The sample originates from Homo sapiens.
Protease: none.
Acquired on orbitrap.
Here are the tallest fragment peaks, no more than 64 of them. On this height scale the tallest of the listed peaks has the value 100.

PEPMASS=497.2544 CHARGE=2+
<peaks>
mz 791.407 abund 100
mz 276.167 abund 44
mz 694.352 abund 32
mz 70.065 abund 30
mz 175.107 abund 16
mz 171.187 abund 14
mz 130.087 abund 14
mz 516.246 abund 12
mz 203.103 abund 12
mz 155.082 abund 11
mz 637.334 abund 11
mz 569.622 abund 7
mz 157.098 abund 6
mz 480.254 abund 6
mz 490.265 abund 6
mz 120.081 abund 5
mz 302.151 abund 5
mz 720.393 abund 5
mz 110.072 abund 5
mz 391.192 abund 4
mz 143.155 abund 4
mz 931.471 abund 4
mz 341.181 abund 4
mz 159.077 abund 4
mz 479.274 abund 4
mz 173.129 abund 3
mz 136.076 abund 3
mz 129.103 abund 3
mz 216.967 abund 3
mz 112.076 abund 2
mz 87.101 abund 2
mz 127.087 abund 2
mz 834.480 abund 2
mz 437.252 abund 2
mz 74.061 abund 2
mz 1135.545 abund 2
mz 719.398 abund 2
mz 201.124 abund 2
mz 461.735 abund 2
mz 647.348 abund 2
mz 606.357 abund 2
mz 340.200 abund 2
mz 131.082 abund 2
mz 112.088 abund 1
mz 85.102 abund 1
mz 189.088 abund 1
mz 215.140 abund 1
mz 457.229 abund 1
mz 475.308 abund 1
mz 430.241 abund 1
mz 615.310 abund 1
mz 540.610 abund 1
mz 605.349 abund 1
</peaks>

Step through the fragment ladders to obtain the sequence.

Precursor neutral mass is 992.494 Da (m/z 497.2544, charge state 2+).

From a start of water plus a proton (19.018), the y ions read from the C-terminal end:
y2 276.167: +257.149 = a gap that could be E + K, or R + T
y3 391.192: +115.025 = D
y4 490.265: +99.073 = V
y5 637.334: +147.069 = F
y6 694.352: +57.018 = G
y7 791.407: +97.055 = P
End of the y ladder to MH+: 202.09 = a gap that could be A + M, or C + V, or T + T

Partial sequence: [202.09]PGFVD[257.149].

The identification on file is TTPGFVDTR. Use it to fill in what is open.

202.09 Da is TT, whose residues add up to 202.095.
257.149 Da is TR, whose residues add up to 257.149.
The whole peptide comes to 992.493 Da, against 992.494 measured.

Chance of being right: 99%
Peak annotations:
imm P: 70.065
a1: 74.061
imm R-NH3: 112.088
imm F: 120.081
internal PG-CO: 127.087
internal PG: 155.082
a2: 175.107
b2: 203.103
y2: 276.167
internal PGF: 302.151
y3: 391.192
y4: 490.265
internal PGFVD: 516.246
y5: 637.334
y6: 694.352
y7: 791.407